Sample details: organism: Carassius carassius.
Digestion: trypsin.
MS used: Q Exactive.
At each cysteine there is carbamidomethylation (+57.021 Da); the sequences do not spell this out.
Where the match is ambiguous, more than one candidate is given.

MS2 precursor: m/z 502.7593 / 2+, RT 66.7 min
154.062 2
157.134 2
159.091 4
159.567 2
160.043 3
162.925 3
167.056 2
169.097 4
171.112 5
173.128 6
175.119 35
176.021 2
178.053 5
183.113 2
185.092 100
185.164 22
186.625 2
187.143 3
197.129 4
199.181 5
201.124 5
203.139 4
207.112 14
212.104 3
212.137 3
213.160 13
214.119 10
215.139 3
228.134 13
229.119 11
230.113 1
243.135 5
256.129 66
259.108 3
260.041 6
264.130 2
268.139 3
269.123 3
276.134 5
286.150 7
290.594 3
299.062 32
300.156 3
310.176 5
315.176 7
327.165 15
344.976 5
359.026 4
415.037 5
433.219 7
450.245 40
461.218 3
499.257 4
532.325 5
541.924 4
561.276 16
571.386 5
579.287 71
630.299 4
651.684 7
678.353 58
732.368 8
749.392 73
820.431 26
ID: (+42.01)-AAAAVEFQR, probability 0.98
Modified residues: acetylation on the N-terminus
Molecular formula: C44H69N13O14
Calculated mass: 1003.5087 Da
Share of listed intensity explained: 71%
Bonds covered: 6 of 8
Order taken from the database: A1-A2, F7-Q8
Explained peaks:
m/z 171.112: int(AV)
m/z 175.119: y1
m/z 185.092: b2
m/z 201.124: int(VE-CO)
m/z 214.119: int(AAA)
m/z 228.134: a3
m/z 229.119: int(VE)
m/z 256.129: b3
m/z 276.134: int(FQ)
m/z 286.150: y2-NH3
m/z 300.156: int(AVE)
m/z 327.165: b4
m/z 433.219: y3-NH3
m/z 450.245: y3
m/z 561.276: y4-H2O
m/z 579.287: y4
m/z 678.353: y5
m/z 732.368: y6-NH3
m/z 749.392: y6
m/z 820.431: y7